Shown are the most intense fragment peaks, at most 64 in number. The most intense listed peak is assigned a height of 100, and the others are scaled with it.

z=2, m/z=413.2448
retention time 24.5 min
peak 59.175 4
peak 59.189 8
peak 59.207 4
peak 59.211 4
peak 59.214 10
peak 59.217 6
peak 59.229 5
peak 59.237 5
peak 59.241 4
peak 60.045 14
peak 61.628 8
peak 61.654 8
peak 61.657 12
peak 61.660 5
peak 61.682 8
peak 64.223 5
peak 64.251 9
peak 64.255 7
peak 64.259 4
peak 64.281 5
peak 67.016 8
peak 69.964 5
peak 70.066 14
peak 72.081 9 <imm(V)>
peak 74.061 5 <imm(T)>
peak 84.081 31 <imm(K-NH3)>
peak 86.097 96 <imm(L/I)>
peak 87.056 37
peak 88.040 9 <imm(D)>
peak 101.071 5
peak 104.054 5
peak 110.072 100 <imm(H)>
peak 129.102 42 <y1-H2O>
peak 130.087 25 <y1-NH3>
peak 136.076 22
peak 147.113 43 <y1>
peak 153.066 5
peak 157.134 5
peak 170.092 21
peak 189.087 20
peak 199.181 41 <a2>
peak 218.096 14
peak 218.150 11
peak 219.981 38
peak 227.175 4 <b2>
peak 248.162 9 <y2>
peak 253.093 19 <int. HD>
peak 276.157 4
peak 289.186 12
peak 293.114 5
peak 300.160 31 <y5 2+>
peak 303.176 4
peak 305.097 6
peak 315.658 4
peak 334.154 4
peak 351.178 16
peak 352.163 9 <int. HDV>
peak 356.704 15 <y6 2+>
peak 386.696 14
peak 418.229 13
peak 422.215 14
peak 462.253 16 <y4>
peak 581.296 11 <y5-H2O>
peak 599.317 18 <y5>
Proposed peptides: {"LLHDVTK": 0.99}
Mass error: -0.7 ppm; Bonds covered: 5 of 6; Organism: Drosophila melanogaster; Order not fixed by the main ion series: D4-V5

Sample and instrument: organism=Drosophila melanogaster. Conditions of this sample: material: flight muscle. Enzymatic digestion was performed using trypsin. Instrument = Q Exactive HF; fragmentation = HCD.